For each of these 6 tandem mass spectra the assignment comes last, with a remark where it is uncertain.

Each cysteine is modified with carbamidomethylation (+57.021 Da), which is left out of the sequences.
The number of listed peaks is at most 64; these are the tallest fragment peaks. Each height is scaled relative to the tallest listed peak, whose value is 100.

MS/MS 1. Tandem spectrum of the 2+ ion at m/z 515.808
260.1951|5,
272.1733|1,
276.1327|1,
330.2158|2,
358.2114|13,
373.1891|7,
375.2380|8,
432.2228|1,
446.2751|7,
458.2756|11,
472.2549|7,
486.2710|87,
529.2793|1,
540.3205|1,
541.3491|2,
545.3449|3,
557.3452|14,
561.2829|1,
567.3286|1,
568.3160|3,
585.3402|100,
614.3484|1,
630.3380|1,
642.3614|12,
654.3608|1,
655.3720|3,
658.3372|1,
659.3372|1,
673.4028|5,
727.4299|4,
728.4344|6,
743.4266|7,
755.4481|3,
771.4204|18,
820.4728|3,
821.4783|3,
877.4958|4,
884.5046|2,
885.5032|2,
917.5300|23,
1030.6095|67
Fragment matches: none
Potential peptides: unknown

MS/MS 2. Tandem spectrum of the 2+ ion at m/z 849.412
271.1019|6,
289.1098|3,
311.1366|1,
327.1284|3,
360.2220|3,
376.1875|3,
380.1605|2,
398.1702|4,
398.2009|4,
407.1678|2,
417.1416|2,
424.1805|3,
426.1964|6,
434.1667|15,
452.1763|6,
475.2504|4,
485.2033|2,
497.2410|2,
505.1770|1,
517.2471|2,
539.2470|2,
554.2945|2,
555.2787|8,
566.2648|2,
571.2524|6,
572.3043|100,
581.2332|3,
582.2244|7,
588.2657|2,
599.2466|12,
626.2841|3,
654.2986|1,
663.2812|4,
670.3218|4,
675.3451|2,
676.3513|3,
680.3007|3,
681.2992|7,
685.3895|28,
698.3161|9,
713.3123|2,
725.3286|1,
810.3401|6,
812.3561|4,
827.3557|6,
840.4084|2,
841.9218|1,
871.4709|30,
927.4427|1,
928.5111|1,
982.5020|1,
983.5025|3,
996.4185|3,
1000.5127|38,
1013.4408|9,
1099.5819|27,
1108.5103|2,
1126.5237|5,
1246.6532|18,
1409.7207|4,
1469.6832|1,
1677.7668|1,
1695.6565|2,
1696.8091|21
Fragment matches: 1000.5127 = y9, 1099.5819 = y10 +V, 599.2466 = b5, 698.3161 = b6 +V, 812.3561 = b8 +GG, 982.5020 = y9-H2O, 581.2332 = b5-H2O, 680.3007 = b6-H2O, 571.2524 = a5, 670.3218 = a6, 840.4084 = p-H2O^2+
Potential peptides:
1. EGPWEVGGRSEHVMK [low, 45%]
2. anything else [low, 55%]

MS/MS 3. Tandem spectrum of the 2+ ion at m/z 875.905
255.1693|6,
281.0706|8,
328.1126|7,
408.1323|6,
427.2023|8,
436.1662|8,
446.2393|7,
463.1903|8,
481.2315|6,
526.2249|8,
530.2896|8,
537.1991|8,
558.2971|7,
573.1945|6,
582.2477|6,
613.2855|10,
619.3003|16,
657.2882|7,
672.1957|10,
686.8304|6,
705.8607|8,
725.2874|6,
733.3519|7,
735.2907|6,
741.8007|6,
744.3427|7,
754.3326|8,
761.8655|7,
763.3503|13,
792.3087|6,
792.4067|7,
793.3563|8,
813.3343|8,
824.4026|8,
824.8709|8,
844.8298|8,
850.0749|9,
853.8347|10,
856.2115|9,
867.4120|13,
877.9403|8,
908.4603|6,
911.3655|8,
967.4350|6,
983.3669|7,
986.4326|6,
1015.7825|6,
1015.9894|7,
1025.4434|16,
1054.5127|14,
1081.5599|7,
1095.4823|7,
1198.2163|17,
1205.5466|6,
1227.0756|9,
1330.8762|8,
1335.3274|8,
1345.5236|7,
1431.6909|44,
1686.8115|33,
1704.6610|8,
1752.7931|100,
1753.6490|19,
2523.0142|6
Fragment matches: none
Potential peptides: unidentified

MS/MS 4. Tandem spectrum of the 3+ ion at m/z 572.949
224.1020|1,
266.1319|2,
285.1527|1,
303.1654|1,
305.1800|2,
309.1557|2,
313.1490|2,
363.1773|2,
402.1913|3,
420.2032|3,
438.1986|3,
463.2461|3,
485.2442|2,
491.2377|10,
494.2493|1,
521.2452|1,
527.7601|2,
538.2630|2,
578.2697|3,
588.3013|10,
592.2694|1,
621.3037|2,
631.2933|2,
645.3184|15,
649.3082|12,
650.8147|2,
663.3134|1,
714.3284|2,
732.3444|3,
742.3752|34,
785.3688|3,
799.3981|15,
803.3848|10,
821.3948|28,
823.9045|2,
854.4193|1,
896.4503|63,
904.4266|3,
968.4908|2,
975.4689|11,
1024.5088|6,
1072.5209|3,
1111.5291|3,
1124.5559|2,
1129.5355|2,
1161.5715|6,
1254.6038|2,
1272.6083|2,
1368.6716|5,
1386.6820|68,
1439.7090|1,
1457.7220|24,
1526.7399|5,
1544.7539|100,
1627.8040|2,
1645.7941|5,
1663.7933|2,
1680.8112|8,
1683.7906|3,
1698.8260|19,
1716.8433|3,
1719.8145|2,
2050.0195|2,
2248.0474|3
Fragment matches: 896.4503 = y8, 1161.5715 = y10 +QH, 645.3184 = y12^2+ +GA, 485.2442 = b5, 821.3948 = b8 +AQH, 1272.6083 = y12-NH3, 538.2630 = b6-H2O, 803.3848 = b8-H2O, 402.1913 = b8-H2O^2+, 1716.8433 = p
Potential peptides:
1. QLDAGAQHSTMTSTLR [low, 45%]
2. anything else [low, 55%]

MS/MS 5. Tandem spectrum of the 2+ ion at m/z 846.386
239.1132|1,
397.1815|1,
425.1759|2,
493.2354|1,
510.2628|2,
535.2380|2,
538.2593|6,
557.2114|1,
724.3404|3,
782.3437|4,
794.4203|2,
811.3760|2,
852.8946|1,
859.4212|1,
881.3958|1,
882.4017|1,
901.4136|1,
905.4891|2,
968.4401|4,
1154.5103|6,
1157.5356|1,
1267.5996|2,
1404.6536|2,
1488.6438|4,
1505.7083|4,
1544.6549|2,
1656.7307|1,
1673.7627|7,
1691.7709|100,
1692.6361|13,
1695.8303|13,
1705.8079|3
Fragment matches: none
Potential peptides: none found

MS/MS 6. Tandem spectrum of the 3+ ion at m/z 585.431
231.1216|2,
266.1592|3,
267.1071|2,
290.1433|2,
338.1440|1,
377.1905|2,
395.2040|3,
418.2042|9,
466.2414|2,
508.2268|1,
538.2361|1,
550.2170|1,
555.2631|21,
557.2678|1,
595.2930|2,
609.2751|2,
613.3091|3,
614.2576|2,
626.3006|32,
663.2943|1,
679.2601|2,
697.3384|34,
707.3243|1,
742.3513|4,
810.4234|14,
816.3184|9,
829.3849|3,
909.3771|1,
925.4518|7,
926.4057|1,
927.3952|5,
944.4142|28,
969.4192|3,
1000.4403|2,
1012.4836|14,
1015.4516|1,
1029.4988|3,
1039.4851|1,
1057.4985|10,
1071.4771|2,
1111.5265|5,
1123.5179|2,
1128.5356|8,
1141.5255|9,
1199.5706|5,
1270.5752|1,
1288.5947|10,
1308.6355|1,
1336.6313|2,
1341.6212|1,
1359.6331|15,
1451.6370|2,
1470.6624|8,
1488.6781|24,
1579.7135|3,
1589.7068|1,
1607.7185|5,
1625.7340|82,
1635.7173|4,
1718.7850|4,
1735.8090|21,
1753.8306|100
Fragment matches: none
Potential peptides: unidentified

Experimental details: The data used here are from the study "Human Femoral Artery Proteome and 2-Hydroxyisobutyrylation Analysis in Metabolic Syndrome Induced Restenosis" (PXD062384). The sample comes from Homo sapiens. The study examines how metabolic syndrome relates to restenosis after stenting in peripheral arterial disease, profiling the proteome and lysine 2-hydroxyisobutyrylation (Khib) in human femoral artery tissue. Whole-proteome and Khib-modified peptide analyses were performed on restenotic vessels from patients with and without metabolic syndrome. Proteins were subjected to digestion with trypsin. Measured on timsTOF Pro. Fragments with a clear isotope pattern were recalculated as singly charged ions.